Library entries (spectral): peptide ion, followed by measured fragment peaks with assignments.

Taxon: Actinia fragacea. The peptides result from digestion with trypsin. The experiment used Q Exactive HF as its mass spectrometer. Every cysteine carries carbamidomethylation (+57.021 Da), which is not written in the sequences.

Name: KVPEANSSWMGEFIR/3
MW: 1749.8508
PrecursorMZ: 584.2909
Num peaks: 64
102.055 36 imm(E)
104.053 277 imm(M)
120.081 111 imm(F)
129.102 384
130.065 135
132.080 40
136.075 136
147.112 32
159.076 27 int(GE-CO)
159.091 670 imm(W)
170.059 27
175.118 199 y1
183.148 29
187.071 29 int(GE)
187.086 64
199.107 40 int(PE-CO)
210.285 29
227.102 74 int(PE)
228.170 59 b2
271.175 38 y2-NH3
274.118 30 int(SW)
288.202 48 y2
298.138 85 int(PEA)
314.673 39
334.138 52 int(GEF)
354.686 50 b7-H2O++
376.690 24 y6++
412.181 100 int(PEAN)
418.243 31 y3-NH3
433.799 24
435.269 171 y3
454.262 27 b4
461.217 34 y7-NH3++
481.200 31
499.212 68 int(PEANS)
525.301 30 b5
531.287 34
564.312 86 y4
568.235 40
572.845 28
586.244 48 int(PEANSS)
604.307 31 y5-NH3
621.333 999 y5
628.338 129
637.863 36
639.342 24 b6
708.363 51 b7-H2O
719.400 34
726.378 43 b7
752.372 544 y6
754.308 27
755.302 24
772.323 44
785.413 32 a8
791.398 34
795.395 93 b8-H2O
796.389 46
813.406 151 b8
938.451 225 y7
971.488 40 a9
981.475 28 b9-H2O
999.486 94 b9
1025.485 43 y8
1112.512 26 y9
Confidence in the match: 99%

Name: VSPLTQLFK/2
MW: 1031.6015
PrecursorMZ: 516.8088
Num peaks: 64
102.055 54
110.071 101
112.087 36
115.087 83
120.081 261 imm(F)
129.102 176 y1-H2O
130.086 57 y1-NH3
136.075 213
140.081 42
143.118 52
147.112 119 y1
157.097 40
157.108 39
157.133 37
158.092 49
159.091 42
159.112 150 a2
171.112 38
175.118 259
183.149 154
185.091 34
185.128 30
185.164 50
187.107 207 b2
201.123 38
211.143 59
212.138 153
215.102 33
215.138 33
217.133 133
230.113 30
230.149 73
233.128 40
244.165 50
245.128 254
254.161 36
255.144 999
272.171 462
285.155 31
294.180 54 y2
312.191 25 int(PLT)
333.191 23
343.196 26 int(LTQ)
352.196 25
359.206 37
398.217 38
402.213 106
407.264 29 y3
414.752 41 y7-H2O++
419.238 82
423.756 251 y7++
440.250 50 int(PLTQ)
498.280 44
499.263 147
535.321 34 y4
553.333 38 int(PLTQL)
602.326 35
636.369 202 y5
711.328 24
749.453 143 y6
821.422 27
846.503 154 y7
849.467 23
933.537 28 y8
Confidence in the match: 99%

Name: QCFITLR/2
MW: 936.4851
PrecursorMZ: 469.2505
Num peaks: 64
101.071 130 a1
104.053 53
110.071 97
120.081 999 imm(F)
128.082 47
129.066 328
129.102 114
130.086 42
133.043 46 imm(C(cam))
136.075 247
146.092 106
147.112 73
157.133 33
158.092 70 y1-NH3
166.086 77
175.118 480 y1
180.076 32
181.060 44
187.143 49 int(IT-CO)
189.086 60
191.117 112
197.128 32 int(IT-H2O)
199.180 42
215.139 67 int(IT)
217.081 48
219.112 49
223.107 85
233.164 130
243.090 200
244.074 200
249.159 47
271.085 120 b2-H2O
271.175 59 y2-NH3
272.069 383 b2-NH3
280.111 44
288.202 169 y2
289.096 80 b2
328.128 77
345.223 59
362.206 34 int(FIT)
372.223 49 y3-NH3
389.249 771 y3
391.142 61
418.151 54 b3-H2O
419.136 107 b3-NH3
438.231 32
458.306 38
460.243 801 precursor-H2O++
488.317 69
502.333 547 y4
506.306 34
531.237 33 b4-H2O
560.319 32
614.274 64
617.358 46
621.333 32
649.401 888 y5
659.389 51
660.392 67
718.408 122
720.400 52
789.447 45
809.430 184 y6
823.451 60
Confidence in the match: 99%

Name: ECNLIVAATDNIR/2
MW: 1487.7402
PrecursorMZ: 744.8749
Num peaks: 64
101.071 68
102.055 52 a1
110.071 55
120.081 125
129.065 61
129.102 81
130.049 120
131.118 67
133.043 131 imm(C(cam))
136.075 90
147.076 229
147.112 62
175.118 76 y1
191.117 47
200.138 60 int(NL-CO)
204.079 122
210.300 76
215.139 139
219.112 288
228.134 216 int(NL)
232.074 315
243.133 108
246.126 72
246.144 44
254.149 98
272.069 102 b2-H2O
274.121 241
275.080 51 int(CN)
288.133 56
290.080 171 b2
295.103 81
327.201 78
332.195 189
341.218 69 int(NLI)
345.158 160
349.223 82
359.170 147
379.141 156
386.111 400 b3-H2O
388.163 50 int(CNL)
401.217 46
402.244 127 y3
404.122 190 b3
413.147 240
430.244 135
450.179 119
464.230 62
471.199 132
489.210 97 a4
492.225 87
499.194 187 b4-H2O
517.205 198 b4
535.267 52
618.318 120 y5
630.289 50 b5
689.355 229 y6
760.392 561 y7
859.459 999 y8
972.543 491 y9
988.505 74
1085.628 84 y10
1148.531 75
1199.666 145 y11
1247.602 56
Confidence in the match: 99%